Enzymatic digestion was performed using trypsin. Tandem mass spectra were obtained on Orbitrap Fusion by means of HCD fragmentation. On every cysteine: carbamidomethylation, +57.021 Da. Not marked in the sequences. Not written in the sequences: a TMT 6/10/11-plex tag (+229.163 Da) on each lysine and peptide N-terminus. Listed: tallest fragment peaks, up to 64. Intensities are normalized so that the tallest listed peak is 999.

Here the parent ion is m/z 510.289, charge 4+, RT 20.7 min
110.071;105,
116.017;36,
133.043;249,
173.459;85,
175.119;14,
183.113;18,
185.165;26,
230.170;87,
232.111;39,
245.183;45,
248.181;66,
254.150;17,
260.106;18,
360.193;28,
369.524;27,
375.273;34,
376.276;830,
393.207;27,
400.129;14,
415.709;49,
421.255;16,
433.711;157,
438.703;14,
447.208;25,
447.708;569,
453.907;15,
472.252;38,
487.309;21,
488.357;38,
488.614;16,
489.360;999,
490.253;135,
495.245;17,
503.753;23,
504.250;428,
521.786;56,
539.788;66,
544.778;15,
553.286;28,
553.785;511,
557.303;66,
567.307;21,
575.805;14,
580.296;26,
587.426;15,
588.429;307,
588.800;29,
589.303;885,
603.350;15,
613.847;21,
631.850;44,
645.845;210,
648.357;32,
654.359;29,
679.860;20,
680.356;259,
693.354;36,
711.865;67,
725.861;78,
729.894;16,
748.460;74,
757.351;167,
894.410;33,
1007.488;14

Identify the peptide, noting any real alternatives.
  EM(+15.99)GGHHIVALCVLK [good]

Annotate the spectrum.
489.360  y2
589.303  b9^2
376.276  y1
447.708  b6^2
553.785  b8^2
504.250  b7^2
588.429  y3
133.043  imm C(cam)
645.845  b10^2
757.351  b5
110.071  imm H
230.170  cleaved tag
725.861  b11^2
748.460  y4
245.183  y2^2
232.111  CV-28 internal
693.354  b5-64
894.410  b6
393.207  b9^3
369.524  b8^3
580.296  b9-18^2
260.106  CV internal
495.245  b7-18^2
421.255  HIVA internal
544.778  b8-18^2
1007.488  b7
438.703  b6-18^2

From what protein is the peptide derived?
Hypoxanthine-guanine phosphoribosyltransferase (HPRT1, P00492), residues 56 to 69.

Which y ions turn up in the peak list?
y1, y2, y3 and y4.

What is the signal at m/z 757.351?
Identity of m/z 757.351: b5 - the first 5 residues (EMGGH), charge 1+.